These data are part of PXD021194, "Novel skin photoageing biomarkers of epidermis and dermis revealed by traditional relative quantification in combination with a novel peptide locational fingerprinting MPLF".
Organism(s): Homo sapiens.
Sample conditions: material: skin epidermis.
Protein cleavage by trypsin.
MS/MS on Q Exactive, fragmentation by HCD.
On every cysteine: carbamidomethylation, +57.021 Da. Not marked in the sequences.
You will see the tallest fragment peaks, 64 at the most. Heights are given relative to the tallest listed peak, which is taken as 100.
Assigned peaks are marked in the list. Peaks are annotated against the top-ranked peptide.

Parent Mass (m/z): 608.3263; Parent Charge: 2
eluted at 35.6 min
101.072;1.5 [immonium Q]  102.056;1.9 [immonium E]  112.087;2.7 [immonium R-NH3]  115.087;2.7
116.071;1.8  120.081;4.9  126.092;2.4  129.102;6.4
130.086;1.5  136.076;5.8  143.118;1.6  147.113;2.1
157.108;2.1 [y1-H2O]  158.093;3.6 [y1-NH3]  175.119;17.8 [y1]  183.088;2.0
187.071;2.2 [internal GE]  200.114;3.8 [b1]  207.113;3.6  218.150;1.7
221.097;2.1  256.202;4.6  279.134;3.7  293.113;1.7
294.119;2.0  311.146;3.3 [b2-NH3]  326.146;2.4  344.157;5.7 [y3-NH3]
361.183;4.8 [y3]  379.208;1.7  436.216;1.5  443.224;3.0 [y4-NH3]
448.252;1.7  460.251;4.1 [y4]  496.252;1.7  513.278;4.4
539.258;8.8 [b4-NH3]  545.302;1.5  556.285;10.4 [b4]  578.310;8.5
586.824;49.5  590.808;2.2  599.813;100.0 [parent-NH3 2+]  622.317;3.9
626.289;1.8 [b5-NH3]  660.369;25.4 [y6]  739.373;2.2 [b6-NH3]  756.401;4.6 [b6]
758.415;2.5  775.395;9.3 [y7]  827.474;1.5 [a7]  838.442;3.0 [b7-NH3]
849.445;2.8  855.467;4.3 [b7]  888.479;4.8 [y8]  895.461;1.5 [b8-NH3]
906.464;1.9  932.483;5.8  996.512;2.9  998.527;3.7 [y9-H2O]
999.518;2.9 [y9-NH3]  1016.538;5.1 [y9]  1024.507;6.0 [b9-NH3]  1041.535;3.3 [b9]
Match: [Carbamyl]-RQLDSIVGER 0.90
Molecular formula: C49H86N18O18 | Intensity explained: 64% | Measured neutral mass: 1214.638 Da | Residues the ladder does not order: S5-I6, G8-E9